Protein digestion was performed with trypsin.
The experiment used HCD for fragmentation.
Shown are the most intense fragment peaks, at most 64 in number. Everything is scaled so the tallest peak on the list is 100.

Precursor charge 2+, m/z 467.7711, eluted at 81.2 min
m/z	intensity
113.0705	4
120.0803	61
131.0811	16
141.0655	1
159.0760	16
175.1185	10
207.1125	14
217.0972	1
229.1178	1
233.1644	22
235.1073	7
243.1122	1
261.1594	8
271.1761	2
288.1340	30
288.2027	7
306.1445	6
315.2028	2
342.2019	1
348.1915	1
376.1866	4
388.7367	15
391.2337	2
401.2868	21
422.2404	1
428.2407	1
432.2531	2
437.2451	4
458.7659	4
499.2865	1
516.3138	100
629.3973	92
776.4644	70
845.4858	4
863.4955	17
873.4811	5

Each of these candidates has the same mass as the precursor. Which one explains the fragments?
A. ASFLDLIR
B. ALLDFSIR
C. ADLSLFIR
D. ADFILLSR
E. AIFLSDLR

Candidate A: ASFLDLIR. Matched b and y ions stand at 12 for A, 4 for B, 4 for C, 3 for D and 4 for E.

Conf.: very high
Fragment ions: [(175.1185, "y1"), (288.2027, "y2"), (401.2868, "y3"), (516.3138, "y4"), (629.3973, "y5"), (315.2028, "y5^2"), (776.4644, "y6"), (388.7367, "y6^2"), (863.4955, "y7"), (432.2531, "y7^2"), (159.0760, "b2"), (306.1445, "b3"), (271.1761, "y2-17"), (499.2865, "y4-17"), (845.4858, "y7-18"), (141.0655, "b2-18"), (288.1340, "b3-18"), (131.0811, "a2"), (458.7659, "precursor-18^2"), (207.1125, "int. SF-28"), (217.0972, "int. SF-18"), (229.1178, "int. LD"), (233.1644, "int. FL-28"), (235.1073, "int. SF"), (261.1594, "int. FL"), (342.2019, "int. LDL"), (348.1915, "int. SFL"), (376.1866, "int. FLD"), (120.0803, "immonium F")]